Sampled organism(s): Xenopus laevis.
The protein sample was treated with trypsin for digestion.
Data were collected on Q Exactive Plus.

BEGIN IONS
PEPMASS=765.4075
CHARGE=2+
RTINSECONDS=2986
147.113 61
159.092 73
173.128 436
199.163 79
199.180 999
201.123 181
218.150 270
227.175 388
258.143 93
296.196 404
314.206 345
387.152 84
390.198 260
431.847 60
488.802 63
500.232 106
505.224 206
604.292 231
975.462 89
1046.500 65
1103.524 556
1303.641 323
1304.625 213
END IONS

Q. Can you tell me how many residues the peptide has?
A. 15 residues long.

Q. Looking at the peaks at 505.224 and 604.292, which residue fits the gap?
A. Gap of 99.068 observed, consistent with residue mass 99.068 for valine (V).

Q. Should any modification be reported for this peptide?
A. Reportable modification: yes; deamidation on N13.

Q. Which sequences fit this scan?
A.
- LISIGAEEIVDGN(+0.98)AK (prob. 98%)

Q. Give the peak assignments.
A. 147.113 [y1], 199.180 [a2], 201.123 [y2-NH3], 218.150 [y2], 227.175 [b2], 258.143 [internal-SIG], 296.196 [b3-H2O], 314.206 [b3], 387.152 [internal-GAEE], 390.198 [y4], 505.224 [y5], 604.292 [y6], 975.462 [y9], 1046.500 [y10], 1103.524 [y11], 1303.641 [y13]

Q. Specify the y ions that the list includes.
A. y1, y2, y4, y5, y6, y9, y10, y11 and y13.

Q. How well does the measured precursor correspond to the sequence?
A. Theoretical m/z = 765.4065, thus error = +1.3 ppm.

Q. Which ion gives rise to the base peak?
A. The identity of the m/z 199.180 peak is a2: the first 2 residues (LI), charge 1+, minus CO.

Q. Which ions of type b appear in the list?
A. b2 and b3.